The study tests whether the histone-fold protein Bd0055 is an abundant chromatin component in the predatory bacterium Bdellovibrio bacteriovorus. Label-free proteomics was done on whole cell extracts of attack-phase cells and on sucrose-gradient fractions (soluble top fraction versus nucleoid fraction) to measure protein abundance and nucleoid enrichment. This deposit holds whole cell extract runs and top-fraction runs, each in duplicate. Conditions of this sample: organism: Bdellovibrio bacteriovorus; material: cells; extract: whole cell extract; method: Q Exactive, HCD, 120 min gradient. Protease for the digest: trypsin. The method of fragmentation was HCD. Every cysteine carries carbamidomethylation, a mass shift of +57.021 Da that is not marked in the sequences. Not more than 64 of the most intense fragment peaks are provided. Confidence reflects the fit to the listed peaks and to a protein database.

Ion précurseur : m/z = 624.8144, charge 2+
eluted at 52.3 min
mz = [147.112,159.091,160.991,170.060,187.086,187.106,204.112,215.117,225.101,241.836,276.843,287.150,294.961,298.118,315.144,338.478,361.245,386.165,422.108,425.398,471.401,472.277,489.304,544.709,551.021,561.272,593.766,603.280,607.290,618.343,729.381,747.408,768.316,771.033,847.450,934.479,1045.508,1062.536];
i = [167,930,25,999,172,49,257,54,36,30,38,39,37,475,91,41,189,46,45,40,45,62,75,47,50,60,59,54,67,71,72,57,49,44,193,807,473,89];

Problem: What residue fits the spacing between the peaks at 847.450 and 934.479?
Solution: gap=87.029; residue=serine (S); residue mass=87.032

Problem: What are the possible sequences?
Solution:
#1 WQSTQEQTLK, 99%

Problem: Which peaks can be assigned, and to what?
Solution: 147.112 = y1 | 159.091 = imm. W | 287.150 = a2 | 298.118 = b2-17 | 315.144 = b2 | 361.245 = y3 | 386.165 = internal QEQ | 472.277 = y4-17 | 489.304 = y4 | 618.343 = y5 | 729.381 = y6-17 | 847.450 = y7 | 934.479 = y8 | 1045.508 = y9-17 | 1062.536 = y9

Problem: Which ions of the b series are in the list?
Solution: b2.

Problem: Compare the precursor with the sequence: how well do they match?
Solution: The calculated value is m/z 624.8146, and the resulting error is -0.3 ppm.

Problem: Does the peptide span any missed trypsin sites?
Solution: None present.

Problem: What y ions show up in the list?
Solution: y1, y3, y4, y5, y7, y8 and y9.